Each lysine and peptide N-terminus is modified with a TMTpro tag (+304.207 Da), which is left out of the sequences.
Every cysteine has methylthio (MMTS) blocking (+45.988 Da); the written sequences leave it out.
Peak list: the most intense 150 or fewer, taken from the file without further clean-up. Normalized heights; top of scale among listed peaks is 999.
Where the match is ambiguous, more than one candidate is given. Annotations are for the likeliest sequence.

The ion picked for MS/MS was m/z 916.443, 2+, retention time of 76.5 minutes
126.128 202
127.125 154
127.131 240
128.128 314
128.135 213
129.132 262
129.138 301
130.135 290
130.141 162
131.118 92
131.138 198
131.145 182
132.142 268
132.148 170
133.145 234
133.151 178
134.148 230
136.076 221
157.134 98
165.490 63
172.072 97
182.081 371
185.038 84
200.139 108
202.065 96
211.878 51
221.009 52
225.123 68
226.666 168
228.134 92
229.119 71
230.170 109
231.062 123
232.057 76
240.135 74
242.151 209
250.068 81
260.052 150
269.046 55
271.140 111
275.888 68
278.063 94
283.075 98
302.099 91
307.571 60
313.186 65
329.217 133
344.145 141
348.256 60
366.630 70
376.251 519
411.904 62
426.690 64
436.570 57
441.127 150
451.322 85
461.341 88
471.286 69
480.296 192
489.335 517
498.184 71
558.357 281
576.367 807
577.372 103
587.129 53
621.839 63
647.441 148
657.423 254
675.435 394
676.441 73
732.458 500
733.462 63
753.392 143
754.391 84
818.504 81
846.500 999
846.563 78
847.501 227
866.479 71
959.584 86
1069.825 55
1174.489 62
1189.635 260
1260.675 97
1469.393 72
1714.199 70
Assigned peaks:
182.08 → y1
376.25 → b1
489.34 → b2
576.37 → b3
675.44 → b4
732.46 → b5
846.50 → b6
959.58 → b7
1189.64 → b9
1260.68 → b10
441.13 → y3-H2O
558.36 → b3-H2O
657.42 → b4-H2O
348.26 → a1
461.34 → a2
647.44 → a4
818.50 → a6
172.07 → int(GN)
200.14 → int(NI-CO)
228.13 → int(NI)
229.12 → int(ID)
231.06 → int(DD)
242.15 → int(LQ)
250.07 → int(QC-CO)
271.14 → int(VGN)
278.06 → int(QC)
302.10 → int(DDA)
313.19 → int(ALQ)
344.15 → int(IDD)
136.08 → Imm-Y
126.13 → reporter
127.13 → reporter
127.13 → reporter
128.13 → reporter
128.14 → reporter
129.13 → reporter
129.14 → reporter
130.14 → reporter
130.14 → reporter
131.14 → reporter
131.15 → reporter
132.14 → reporter
132.15 → reporter
133.15 → reporter
133.15 → reporter
134.15 → reporter
577.37 → b3 iso1
676.44 → b4 iso1
733.46 → b5 iso1
847.50 → b6 iso1
Top candidate: ALSVGNIDDALQCY, probability 99%
Modifications: only the fixed ones
Calculated monoisotopic mass: 1830.8817 Da
Intensity explained: 79%
Cleavages seen: 10 of 13
Protein match: Stress-induced-phosphoprotein 1 (STIP1, P31948)
Location: 14-27
Organism: Homo sapiens
Cleavage: one end was not made by the enzyme

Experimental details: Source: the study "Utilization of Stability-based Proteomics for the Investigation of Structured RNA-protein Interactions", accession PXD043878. The sample analysed here came from Homo sapiens. Sample details: strain: LNCaP; material: nuclear lysate. Peptides were generated by digestion with trypsin. Instrument: Orbitrap Exploris 480 (fragmentation by HCD).